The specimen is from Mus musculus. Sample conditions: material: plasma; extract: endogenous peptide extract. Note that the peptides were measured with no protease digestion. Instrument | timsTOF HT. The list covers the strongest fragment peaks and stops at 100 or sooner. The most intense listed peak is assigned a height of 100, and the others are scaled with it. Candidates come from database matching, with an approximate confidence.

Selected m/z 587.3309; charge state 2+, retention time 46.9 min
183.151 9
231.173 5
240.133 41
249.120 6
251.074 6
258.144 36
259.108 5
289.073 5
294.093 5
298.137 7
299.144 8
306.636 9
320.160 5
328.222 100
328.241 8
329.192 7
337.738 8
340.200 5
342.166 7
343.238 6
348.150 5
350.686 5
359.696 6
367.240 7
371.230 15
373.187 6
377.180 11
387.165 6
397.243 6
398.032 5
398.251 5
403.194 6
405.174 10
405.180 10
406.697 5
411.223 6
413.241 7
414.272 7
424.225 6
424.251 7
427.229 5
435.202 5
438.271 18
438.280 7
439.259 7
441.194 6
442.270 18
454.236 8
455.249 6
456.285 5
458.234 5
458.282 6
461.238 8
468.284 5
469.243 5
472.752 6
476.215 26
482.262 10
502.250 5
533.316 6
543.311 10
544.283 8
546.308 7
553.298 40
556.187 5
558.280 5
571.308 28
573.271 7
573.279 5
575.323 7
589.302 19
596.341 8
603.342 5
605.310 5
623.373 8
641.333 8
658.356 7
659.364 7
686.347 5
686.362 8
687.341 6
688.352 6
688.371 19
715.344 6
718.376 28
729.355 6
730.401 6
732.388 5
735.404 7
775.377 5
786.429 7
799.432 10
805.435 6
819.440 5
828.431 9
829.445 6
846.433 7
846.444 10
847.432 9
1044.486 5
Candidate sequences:
1. GTVLAEFQPLV (0.99)
Mods: none
Calculated monoisotopic mass: 1172.6441 Da
Precursor mass error: +2.7 ppm
Share of listed intensity explained: 47%
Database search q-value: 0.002
Fragment ions: y2 (231.173), b3-18 (240.133), b3 (258.144), y3 (328.222), b4 (371.230), int(FQP) (373.187), int(EFQ-18) (387.165), int(EFQ) (405.174), int(VLAE) (413.241), a5 (414.272), b5-18 (424.251), y4-18 (438.271), y4-17 (439.259), b5 (442.270), y4 (456.285), int(LAEF) (461.238), int(AEFQ) (476.215), a6 (543.311), b6-18 (553.298), b6 (571.308), y5 (603.342), b7 (718.376), y6 (732.388), b8-18 (828.431), b8 (846.433)